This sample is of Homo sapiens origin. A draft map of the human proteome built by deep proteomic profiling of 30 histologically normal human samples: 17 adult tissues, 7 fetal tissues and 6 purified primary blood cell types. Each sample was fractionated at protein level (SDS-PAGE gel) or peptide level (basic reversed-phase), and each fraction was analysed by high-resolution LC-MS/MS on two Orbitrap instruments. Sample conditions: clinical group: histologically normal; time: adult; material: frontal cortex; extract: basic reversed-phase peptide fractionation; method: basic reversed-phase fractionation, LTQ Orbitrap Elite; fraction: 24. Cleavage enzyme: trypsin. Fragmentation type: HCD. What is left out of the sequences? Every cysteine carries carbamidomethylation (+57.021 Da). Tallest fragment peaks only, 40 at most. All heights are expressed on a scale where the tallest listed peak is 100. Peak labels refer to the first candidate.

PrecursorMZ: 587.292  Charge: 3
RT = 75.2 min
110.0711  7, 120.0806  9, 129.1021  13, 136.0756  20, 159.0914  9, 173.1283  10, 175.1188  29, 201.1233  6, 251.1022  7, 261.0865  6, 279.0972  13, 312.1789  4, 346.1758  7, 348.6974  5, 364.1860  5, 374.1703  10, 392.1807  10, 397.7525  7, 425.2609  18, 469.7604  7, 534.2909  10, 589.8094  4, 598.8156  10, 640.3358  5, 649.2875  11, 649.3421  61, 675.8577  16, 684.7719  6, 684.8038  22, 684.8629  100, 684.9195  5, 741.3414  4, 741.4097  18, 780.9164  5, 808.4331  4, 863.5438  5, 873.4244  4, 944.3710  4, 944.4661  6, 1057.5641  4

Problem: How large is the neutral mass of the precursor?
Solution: First m/z − 1.00728, then × 3: 1758.854 Da.

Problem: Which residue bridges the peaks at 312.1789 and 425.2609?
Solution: The two peaks differ by 113.0820; this matches leucine or isoleucine (L/I), residue mass 113.0841.

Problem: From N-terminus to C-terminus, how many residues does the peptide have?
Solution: A total of 14 residues.

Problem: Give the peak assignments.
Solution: y1 = 175.12; y2 = 312.18; y3 = 425.26; y5^2 = 348.70; y7^2 = 469.76; b2 = 279.10; b3 = 392.18; b2-18 = 261.09; b3-18 = 374.17; a2 = 251.10; a3 = 364.19; Imm-H = 110.07; Imm-Y = 136.08

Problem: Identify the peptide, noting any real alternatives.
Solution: YN(deam)LATEEIERDLHR
Est. probability: 0.99

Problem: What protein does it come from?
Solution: TBC1 domain family member 9 (TBC1D9, Q6ZT07), residues 553 to 566.

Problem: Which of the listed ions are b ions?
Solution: b2 and b3.